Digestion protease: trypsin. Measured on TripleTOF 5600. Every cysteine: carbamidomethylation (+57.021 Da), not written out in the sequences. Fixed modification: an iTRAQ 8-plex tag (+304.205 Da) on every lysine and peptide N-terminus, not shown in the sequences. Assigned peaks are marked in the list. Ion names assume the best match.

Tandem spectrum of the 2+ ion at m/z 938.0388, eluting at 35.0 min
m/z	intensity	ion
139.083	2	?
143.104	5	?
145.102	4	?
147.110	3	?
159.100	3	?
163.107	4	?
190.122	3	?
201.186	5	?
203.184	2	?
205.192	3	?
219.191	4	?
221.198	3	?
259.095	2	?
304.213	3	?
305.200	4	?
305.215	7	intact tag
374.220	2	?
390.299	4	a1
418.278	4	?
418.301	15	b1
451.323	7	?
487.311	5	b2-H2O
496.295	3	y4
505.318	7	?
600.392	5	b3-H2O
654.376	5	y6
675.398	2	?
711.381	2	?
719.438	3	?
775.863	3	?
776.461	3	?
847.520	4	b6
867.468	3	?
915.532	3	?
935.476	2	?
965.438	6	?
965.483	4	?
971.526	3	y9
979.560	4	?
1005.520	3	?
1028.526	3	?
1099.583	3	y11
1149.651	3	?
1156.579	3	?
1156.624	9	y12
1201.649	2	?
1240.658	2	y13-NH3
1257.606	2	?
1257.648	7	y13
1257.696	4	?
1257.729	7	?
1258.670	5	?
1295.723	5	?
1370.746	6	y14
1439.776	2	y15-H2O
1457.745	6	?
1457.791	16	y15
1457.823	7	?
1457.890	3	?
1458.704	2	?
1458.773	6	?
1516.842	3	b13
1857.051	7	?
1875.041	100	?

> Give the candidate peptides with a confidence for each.
  ISITGAGGFIASHIAR (almost certain, 99%)